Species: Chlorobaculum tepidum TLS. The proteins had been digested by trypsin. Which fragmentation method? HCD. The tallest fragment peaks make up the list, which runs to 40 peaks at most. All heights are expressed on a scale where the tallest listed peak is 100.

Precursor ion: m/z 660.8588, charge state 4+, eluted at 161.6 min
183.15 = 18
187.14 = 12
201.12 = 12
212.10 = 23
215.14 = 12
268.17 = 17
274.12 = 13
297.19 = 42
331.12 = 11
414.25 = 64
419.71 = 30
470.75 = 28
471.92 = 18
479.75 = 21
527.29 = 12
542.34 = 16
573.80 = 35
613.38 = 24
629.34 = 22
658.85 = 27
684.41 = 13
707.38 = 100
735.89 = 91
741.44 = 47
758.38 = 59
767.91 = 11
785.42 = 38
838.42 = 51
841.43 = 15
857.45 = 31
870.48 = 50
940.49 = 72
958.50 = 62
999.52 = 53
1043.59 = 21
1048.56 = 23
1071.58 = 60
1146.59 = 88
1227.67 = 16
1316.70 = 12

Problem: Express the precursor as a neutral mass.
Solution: 2639.406 Da = 4 × (m/z − 1.00728).

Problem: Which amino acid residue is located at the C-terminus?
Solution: R (arginine).

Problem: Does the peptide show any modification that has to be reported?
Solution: No reportable modification.

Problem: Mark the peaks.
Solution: 414.25 y4, 542.34 y5 +K, 613.38 y6 +A, 684.41 y7 +A, 741.44 y8 +G, 870.48 y9 +E, 999.52 y10 +E, 1146.59 y11 +F, 573.80 y11++, 1316.70 y13 +GI, 658.85 y13++, 707.38 y14++ +P, 471.92 y14+++, 735.89 y15++ +G, 785.42 y16++ +V, 629.34 b5, 758.38 b6 +E, 857.45 b7 +V, 958.50 b8 +T, 479.75 b8++, 1071.58 b9 +L, 1227.67 b11 +VG, 940.49 b8-H2O, 470.75 b8-H2O++, 527.29 b9-H2O++, 1043.59 a9, 187.14 int(TL-CO), 201.12 int(VT), 212.10 int(GPG), 215.14 int(TL), 268.17 int(PGI), 297.19 int(AKP)

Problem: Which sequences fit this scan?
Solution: {"LRFPDEVTLVGPGIFEEGAAKPAAR": 0.99}

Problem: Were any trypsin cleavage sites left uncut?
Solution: 1 (after R2).

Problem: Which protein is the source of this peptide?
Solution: Translocation and assembly module TamB C-terminal domain-containing protein (CT0208, Q8KFW2), residues 62 to 86.

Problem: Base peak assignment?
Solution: The ion y14++ gives the peak at m/z 707.38; it corresponds to the last 14 residues (PGIFEEGAAKPAAR), charge 2+.